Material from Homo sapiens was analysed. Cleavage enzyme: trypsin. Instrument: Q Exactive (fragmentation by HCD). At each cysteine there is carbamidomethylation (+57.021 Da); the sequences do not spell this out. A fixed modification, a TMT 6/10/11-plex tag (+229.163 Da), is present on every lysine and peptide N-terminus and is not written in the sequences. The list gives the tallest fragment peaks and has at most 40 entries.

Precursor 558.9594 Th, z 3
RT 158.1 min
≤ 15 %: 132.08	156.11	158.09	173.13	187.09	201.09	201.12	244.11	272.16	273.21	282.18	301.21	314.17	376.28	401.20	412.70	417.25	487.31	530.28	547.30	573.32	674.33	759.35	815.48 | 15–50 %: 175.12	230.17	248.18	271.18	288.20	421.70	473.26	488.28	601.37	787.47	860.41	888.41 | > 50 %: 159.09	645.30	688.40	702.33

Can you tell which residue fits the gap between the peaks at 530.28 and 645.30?
The residue matching the gap of 115.02 is aspartate (D), residue mass 115.03.

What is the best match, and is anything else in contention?
1) AGDGDGWVSLAELR, high

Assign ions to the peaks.
175.12 (y1), 288.20 (y2), 417.25 (y3), 488.28 (y4), 601.37 (y5), 688.40 (y6), 787.47 (y7), 301.21 (b1), 473.26 (b3), 530.28 (b4), 645.30 (b5), 702.33 (b6), 888.41 (b7), 158.09 (y1-17), 271.18 (y2-17), 273.21 (a1), 674.33 (a6), 860.41 (a7), 173.13 (int. SL-28), 201.09 (int. AE), 201.12 (int. SL), 244.11 (int. GW), 272.16 (int. SLA), 314.17 (int. LAE), 401.20 (int. SLAE), 159.09 (immonium W), 230.17 (whole tag)

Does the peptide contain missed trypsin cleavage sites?
No site was missed.